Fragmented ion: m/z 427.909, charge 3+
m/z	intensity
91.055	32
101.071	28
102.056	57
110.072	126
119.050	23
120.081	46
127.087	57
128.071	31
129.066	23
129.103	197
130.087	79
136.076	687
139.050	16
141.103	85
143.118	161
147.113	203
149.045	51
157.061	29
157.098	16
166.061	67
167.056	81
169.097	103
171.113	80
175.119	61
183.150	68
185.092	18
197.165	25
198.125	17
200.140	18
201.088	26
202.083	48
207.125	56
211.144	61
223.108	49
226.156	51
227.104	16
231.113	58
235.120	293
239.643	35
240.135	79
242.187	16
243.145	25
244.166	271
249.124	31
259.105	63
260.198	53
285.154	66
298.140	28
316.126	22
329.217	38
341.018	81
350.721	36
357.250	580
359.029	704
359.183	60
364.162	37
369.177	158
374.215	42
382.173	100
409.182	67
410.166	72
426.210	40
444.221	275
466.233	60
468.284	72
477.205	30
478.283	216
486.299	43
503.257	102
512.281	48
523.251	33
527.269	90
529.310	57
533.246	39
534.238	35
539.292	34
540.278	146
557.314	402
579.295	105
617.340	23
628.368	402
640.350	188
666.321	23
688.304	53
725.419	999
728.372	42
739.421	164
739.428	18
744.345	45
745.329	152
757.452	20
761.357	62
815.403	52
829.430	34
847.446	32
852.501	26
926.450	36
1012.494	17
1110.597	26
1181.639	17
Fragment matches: 147.113 y1 +K, 260.198 y2 +L, 357.250 y3 +P, 628.368 y6 +AAE, 725.419 y7 +P, 243.145 b2 +KN, 444.221 b4 +SN, 129.103 y1-H2O, 130.087 y1-NH3, 242.187 y2-H2O, 468.284 y4-H2O, 426.210 b4-H2O, 539.292 b5-H2O, 540.278 b5-NH3, 503.257 b10-NH3^2, 240.135 int PAA, 298.140 int AEP, 316.126 int NSN, 369.177 int PAAE, 466.233 int PAAEP, 102.056 E immonium
Top candidate: KNSNLPAAEPLK
Certainty: secure
PTMs: none
Formula: C56H96N16O18
Theoretical neutral mass: 1280.7089 Da
Backbone bonds with an ion: 7 of 11
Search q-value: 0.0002
Observed mass: 1280.705 Da
Order not fixed by the main ion series: K1-N2, S3-N4, A7-E9

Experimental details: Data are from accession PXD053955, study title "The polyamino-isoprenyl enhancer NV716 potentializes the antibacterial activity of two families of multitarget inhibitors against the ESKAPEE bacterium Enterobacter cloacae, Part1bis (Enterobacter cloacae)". Source organism: Enterobacter cloacae. Sample details: strain: ATCC 23355; material: cell lysate; extract: streptavidin enrichment of click-labelled proteins. Protein digestion was performed with trypsin. Acquired on Q Exactive Plus. The software merged each recognised isotope cluster into one peak at charge 1.